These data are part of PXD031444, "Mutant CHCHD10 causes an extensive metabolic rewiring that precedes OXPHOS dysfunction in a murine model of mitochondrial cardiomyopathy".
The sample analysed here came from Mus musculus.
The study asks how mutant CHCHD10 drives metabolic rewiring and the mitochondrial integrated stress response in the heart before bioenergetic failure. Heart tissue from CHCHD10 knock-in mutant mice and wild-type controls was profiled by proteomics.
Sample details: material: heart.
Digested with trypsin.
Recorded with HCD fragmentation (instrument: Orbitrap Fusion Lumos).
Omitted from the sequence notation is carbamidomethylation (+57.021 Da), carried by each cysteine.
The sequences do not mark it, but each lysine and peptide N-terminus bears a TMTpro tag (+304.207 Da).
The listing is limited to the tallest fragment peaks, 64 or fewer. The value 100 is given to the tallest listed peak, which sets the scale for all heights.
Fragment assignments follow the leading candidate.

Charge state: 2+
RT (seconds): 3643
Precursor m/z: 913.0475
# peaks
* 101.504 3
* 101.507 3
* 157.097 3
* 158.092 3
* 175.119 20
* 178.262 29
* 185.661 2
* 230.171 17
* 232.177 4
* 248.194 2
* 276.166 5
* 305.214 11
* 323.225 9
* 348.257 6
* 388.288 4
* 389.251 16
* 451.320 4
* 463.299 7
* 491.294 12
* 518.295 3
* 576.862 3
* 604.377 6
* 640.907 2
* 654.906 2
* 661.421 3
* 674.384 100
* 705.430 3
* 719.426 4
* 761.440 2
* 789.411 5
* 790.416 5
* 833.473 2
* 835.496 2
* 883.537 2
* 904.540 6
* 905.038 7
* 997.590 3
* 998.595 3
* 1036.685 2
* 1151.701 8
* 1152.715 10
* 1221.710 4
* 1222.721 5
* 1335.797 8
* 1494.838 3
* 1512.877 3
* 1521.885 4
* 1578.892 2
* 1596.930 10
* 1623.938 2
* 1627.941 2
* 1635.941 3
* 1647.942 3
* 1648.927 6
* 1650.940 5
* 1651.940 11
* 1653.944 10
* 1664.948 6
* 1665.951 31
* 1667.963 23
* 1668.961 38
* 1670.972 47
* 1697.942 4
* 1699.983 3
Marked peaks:
158.092: y1-NH3
175.119: y1
276.166: y2
305.214: whole tag
389.251: y3
463.299: a1
491.294: b1
518.295: y4
604.377: b2
661.421: internal LKD
674.384: y6
789.411: y7
904.540: precursor-NH3++
905.038: precursor-NH3++ isotope
1036.685: b3
1151.701: b4
1221.710: y8
1222.721: y8 isotope
Plausible peptides:
  WLKDGVELTR, probability 0.99
Formula: C71[13C]14H139N17[15N]4O22; Theoretical neutral mass: 1824.0755 Da; Matched intensity: 39%; Bonds covered: 8 of 9; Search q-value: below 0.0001; Protein match: Myosin-binding protein C, cardiac-type (Mybpc3, O70468); Position in protein: 482-491